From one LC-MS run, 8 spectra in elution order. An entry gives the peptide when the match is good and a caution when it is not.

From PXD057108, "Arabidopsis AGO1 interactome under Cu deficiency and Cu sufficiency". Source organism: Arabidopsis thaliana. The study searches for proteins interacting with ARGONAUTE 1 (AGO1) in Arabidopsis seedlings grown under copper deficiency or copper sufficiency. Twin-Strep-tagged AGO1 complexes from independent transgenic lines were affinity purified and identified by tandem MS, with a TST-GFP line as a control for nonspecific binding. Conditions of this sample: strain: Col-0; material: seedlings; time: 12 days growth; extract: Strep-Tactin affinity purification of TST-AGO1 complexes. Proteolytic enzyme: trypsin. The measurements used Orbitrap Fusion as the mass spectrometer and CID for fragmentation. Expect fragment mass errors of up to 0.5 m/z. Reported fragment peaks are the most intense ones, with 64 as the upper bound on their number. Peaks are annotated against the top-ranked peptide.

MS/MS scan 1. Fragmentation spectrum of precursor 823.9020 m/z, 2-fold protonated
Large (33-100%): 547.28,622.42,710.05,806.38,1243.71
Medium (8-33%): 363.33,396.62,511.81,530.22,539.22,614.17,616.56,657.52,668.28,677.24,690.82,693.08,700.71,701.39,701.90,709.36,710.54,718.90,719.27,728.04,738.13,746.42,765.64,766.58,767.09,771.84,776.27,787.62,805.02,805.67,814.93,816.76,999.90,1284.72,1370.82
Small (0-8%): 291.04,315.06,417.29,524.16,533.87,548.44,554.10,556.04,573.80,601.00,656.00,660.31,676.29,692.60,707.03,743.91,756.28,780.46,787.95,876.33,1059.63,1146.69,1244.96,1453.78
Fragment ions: 315.06 b4-H2O; 363.33 y3; 530.22 y5-NH3 or y10(2+); 547.28 y5; 548.44 y5+i; 573.80 y11(2+); 622.42 y12(2+); 701.39 y14(2+); 746.42 y7; 780.46 y16(2+); 814.93 prec-H2O(2+); 1059.63 y10; 1146.69 y11; 1243.71 y12; 1284.72 b14
Sequences that fit: {"SASSAPSPSQ[+0.9840]AKPSSEK": 0.90}
Modified residues: deamidation on Q10

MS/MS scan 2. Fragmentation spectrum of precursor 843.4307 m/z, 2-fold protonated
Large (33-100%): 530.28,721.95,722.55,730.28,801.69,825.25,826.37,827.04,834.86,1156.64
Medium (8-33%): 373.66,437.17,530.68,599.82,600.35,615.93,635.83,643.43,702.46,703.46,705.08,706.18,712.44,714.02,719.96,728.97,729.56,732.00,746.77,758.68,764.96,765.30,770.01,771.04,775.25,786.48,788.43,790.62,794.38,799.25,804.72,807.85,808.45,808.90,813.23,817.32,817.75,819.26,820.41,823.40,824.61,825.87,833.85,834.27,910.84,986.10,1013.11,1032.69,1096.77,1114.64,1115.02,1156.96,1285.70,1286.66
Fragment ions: -
Sequences that fit: unassigned

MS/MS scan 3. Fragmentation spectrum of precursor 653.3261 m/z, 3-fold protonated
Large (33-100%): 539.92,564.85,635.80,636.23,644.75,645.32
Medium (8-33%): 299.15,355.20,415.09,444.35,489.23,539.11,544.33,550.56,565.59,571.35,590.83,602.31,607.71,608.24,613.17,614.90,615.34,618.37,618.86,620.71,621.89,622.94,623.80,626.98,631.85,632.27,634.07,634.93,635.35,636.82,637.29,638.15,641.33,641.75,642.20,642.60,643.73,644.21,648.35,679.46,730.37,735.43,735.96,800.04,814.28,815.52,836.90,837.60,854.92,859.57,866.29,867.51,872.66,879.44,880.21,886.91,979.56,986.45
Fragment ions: 489.23 y4; 602.31 y5; 614.90 b11(2+); 730.37 y6; 735.43 b13(2+); 800.04 b14(2+); 859.57 y7; 986.45 b9
Sequences that fit: {"NSEELREGAIQ[+0.9840]QLENAR": 0.40}

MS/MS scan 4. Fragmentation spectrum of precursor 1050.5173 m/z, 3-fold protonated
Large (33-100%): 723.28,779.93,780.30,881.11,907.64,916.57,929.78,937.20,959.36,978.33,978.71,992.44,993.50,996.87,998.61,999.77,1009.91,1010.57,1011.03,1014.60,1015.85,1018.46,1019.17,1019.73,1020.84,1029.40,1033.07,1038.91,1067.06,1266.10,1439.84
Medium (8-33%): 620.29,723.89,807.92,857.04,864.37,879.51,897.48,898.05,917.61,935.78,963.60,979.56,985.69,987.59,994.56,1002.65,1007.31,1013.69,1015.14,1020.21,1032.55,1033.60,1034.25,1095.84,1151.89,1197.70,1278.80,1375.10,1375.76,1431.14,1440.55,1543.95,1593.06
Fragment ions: 620.29 b5; 779.93 b15(2+); 864.37 b26(3+); 879.51 y19-H2O(2+); 916.57 b18(2+); 978.33 b30(3+); 998.61 y31(3+); 1010.57 b20(2+); 1067.06 b21(2+); 1095.84 b22(2+); 1266.10 y27(2+); 1375.10 b28(2+); 1439.84 y30(2+)
Sequences that fit: {"RDPNHPSLGGPMN[+0.9840]AIGSEGMIGQSNASALAAK": 0.35, "RDPN[+0.9840]HPSLGGPMNAIGSEGMIGQSNASALAAK": 0.20}
The site of the modification is ambiguous.

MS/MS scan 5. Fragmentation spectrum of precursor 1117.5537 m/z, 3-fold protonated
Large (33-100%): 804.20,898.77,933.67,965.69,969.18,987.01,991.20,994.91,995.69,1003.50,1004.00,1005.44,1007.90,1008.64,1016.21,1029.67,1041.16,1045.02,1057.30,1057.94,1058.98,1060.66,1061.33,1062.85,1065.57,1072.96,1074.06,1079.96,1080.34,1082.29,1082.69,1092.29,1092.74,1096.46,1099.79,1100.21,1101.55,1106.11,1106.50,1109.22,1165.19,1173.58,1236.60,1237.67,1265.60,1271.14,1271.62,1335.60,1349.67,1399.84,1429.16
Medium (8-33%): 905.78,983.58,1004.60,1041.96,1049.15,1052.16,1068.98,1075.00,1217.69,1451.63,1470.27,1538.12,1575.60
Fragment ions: 1003.50 y18(2+); 1005.44 y8; 1008.64 b19(2+); 1057.94 b20(2+); 1061.33 y19(2+); 1092.29 y9; 1101.55 b21(2+); 1173.58 b23(2+); 1217.69 y22(2+); 1236.60 y11; 1265.60 b25(2+); 1335.60 y12; 1451.63 b27(2+)
Sequences that fit: {"GKLEASPSFSLLN[+0.9840]AQQSQQVSGSPSWWSQSK": 0.25, "GKLEASPSFSLLNAQQSQ[+0.9840]QVSGSPSWWSQSK": 0.15, "GKLEASPSFSLLNAQQ[+0.9840]SQQVSGSPSWWSQSK": 0.15, "GKLEASPSFSLLNAQ[+0.9840]QSQQVSGSPSWWSQSK": 0.15}
The site of the modification is ambiguous.

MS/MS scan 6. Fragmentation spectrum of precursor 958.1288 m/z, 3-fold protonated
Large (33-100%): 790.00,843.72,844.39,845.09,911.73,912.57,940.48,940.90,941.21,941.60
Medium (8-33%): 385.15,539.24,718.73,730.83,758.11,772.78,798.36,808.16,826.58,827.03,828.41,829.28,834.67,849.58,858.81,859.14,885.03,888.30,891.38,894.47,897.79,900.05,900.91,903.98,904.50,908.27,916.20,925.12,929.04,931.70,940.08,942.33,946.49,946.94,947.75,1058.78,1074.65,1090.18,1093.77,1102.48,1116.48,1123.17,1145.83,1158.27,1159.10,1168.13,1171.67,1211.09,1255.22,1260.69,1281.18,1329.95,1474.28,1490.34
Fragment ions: -
Sequences that fit: no confident match

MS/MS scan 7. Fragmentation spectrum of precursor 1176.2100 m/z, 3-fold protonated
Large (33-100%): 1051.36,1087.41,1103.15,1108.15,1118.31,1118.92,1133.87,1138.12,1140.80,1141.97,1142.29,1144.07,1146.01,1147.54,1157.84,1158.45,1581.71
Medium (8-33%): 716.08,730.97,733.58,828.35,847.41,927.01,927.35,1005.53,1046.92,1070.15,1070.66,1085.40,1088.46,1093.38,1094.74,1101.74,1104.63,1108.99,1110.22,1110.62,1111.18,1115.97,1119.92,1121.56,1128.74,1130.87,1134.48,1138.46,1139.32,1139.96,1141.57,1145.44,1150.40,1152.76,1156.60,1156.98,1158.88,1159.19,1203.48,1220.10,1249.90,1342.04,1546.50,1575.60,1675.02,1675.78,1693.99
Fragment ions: 847.41 y16(2+); 1046.92 y21(2+); 1051.36 y10; 1103.15 y32(3+); 1108.15 b22-H2O(2+); 1575.60 b15; 1581.71 b31(2+); 1675.78 y16-H2O; 1693.99 y16
Sequences that fit: {"MSKEVEDSELADVAAVSAGNNDEIGNMIAEAMSK selected as M+1": 0.45}

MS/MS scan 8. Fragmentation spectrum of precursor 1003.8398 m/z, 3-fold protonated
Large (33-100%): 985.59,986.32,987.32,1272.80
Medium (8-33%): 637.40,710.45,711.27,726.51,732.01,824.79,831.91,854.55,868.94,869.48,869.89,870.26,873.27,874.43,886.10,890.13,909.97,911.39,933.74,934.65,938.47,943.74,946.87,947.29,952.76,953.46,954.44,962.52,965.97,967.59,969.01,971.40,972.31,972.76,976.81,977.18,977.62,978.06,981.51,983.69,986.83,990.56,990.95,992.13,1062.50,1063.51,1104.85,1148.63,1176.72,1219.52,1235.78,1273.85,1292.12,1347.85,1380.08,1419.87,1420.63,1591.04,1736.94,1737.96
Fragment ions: 710.45 y13(2+); 831.91 y16(2+); 868.94 b15(2+); 933.74 y9; 1062.50 y10; 1063.51 y10+i; 1272.80 y12; 1273.85 y12+i; 1347.85 b11 or y24(2+); 1419.87 y13; 1736.94 b15; 1737.96 b15+i
Sequences that fit: {"EGQILC[+57.0215]YIEQLGGQFPIESDVTGEVVK selected as M+1": 0.45, "EGQILC[+57.0215]YIEQLGGQ[+0.9840]FPIESDVTGEVVK": 0.05}